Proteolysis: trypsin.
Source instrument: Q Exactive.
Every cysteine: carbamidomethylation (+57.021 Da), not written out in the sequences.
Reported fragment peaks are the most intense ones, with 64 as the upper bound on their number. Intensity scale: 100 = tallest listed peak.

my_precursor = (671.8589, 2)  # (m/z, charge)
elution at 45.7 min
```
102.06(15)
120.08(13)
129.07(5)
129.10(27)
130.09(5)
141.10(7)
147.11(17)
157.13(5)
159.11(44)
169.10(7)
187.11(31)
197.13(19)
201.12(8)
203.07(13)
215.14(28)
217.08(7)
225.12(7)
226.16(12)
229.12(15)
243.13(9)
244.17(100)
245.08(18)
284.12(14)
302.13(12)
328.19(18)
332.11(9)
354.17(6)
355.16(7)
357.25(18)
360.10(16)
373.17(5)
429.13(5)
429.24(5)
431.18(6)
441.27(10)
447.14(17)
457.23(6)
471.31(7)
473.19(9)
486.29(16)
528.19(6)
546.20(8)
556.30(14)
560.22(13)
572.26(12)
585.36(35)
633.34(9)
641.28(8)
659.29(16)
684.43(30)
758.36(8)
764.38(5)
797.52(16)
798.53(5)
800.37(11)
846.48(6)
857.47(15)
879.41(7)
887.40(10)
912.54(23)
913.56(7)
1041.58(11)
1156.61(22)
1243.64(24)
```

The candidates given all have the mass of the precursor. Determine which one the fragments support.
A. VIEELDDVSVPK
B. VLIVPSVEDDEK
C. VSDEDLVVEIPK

Answer: C, VSDEDLVVEIPK. Match counts for b and y ions: 3 for A, 2 for B and 17 for C.

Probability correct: 0.99
Interpreted peaks: 102.06 is immonium E; 129.10 is y1-H2O; 130.09 is y1-NH3; 147.11 is y1; 159.11 is a2; 169.10 is b2-H2O; 187.11 is b2; 201.12 is int. DL-CO; 203.07 is int. SD; 215.14 is int. EI-CO; 217.08 is int. DE-CO; 225.12 is int. EI-H2O; 226.16 is y2-H2O; 229.12 is int. DL; 243.13 is int. EI; 244.17 is y2; 245.08 is int. DE; 284.12 is b3-H2O; 302.13 is b3; 328.19 is int. DLV; 332.11 is int. SDE; 357.25 is y3; 360.10 is int. DED; 431.18 is b4; 441.27 is int. LVVE; 447.14 is int. SDED; 457.23 is int. EDLV; 473.19 is int. DEDL; 486.29 is y4; 528.19 is b5-H2O; 546.20 is b5; 585.36 is y5; 641.28 is b6-H2O; 659.29 is b6; 684.43 is y6; 758.36 is b7; 797.52 is y7; 798.53 is y7+i; 912.54 is y8; 1041.58 is y9; 1156.61 is y10; 1243.64 is y11